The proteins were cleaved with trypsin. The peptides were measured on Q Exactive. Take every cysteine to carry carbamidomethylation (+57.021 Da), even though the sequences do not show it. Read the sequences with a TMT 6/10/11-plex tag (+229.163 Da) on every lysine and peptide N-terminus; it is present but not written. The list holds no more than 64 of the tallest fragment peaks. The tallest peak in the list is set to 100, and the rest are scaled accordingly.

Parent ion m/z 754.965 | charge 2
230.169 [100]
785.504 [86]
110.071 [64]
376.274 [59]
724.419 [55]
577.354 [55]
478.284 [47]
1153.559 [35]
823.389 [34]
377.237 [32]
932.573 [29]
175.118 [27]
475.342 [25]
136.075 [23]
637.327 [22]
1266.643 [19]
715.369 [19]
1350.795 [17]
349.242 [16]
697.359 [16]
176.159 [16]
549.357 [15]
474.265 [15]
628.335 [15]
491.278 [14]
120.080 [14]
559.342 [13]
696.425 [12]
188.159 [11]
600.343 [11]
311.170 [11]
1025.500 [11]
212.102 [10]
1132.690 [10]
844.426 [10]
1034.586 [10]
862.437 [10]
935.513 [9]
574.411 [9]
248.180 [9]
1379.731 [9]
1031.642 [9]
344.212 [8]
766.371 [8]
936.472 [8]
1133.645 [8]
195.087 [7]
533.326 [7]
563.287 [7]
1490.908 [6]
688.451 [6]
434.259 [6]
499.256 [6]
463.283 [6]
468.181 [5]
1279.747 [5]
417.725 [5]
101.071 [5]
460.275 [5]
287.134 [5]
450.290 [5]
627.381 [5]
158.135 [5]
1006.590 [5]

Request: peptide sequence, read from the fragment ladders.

From precursor m/z 754.965 and charge 2+, the neutral mass comes to 1507.915 Da.

y fragments, read from the C-terminus, starting with one water and one proton (19.018):
y1 376.274: +357.256 = K(+229.16)
y2 475.342: +99.068 = V
y3 574.411: +99.069 = V
y4 688.451: +114.040 = N
y5 785.504: +97.053 = P
y6 932.573: +147.069 = F
y7 1031.642: +99.069 = V
y8 1132.690: +101.048 = T
Intact peptide (MH+) less the final y ion: 376.23 = F with the terminal +229.16

With a proton (1.007) as the starting point, the b ladder from the N-terminus reads:
b1 377.237: +376.230 = F with the terminal +229.16
b2 478.284: +101.047 = T
b3 577.354: +99.070 = V
b4 724.419: +147.065 = F
b6 935.513: +211.094 = a gap that may be N + P (this step gives no order)
b7 1034.586: +99.073 = V
b8 1133.645: +99.059 = V
MH+ minus water minus the last b ion: 357.27 = K(+229.16)

Sequence matched: FTVFPNVVK (theoretical mass 1507.917 Da).

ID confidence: 99%
Peak assignments: 120.080 F immonium, 212.102 int(PN), 230.169 tag ion, 311.170 int(PNV), 349.242 a1+, 376.274 y1+, 377.237 b1+, 450.290 a2+, 460.275 b2-H2O+, 475.342 y2+, 478.284 b2+, 549.357 a3+, 559.342 b3-H2O+, 574.411 y3+, 577.354 b3+, 688.451 y4+, 696.425 a4+, 724.419 b4+, 785.504 y5+, 932.573 y6+, 935.513 b6+, 1006.590 a7+, 1031.642 y7+, 1034.586 b7+, 1132.690 y8+, 1133.645 b8+